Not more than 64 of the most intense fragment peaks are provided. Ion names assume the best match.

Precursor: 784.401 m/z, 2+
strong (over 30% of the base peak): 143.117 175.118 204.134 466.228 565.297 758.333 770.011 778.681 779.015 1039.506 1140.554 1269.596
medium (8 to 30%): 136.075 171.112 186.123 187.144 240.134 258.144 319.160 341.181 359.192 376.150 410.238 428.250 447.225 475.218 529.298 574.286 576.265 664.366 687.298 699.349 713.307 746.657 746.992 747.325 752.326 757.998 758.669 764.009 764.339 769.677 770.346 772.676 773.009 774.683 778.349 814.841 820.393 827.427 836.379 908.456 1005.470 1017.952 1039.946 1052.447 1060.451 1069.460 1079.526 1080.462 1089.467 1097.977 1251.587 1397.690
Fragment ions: 204.134 -> y2; 319.160 -> y3; 466.228 -> y4; 565.297 -> y5; 664.366 -> y6; 827.427 -> y7; 1039.506 -> y9; 1140.554 -> y10; 1269.596 -> y11; 1397.690 -> y12; 699.349 -> y12++; 171.112 -> b2; 428.250 -> b4; 529.298 -> b5; 186.123 -> y2-H2O; 1251.587 -> y11-H2O; 410.238 -> b4-H2O; 143.117 -> a2; 240.134 -> internal-KE-H2O; 258.144 -> internal-KE; 341.181 -> internal-KET-H2O; 359.192 -> internal-KET; 376.150 -> internal-PDY; 475.218 -> internal-PDYV; 574.286 -> internal-PDYVV; 136.075 -> imm. Y
First choice: AVKETPDYVVFN(deam)GK
Reliability: almost certain, 99%
Modifications: deamidation on N12
Molecular formula: C72H110N16O23
Backbone bonds with an ion: 10 of 13
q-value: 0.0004
Order not fixed by the main ion series: A1-V2, P6-D7, G13-K14

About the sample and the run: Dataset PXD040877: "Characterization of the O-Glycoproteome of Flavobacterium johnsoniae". Sample species: Flavobacterium johnsoniae UW101. Proteolysis: trypsin. Run on Orbitrap Fusion Lumos.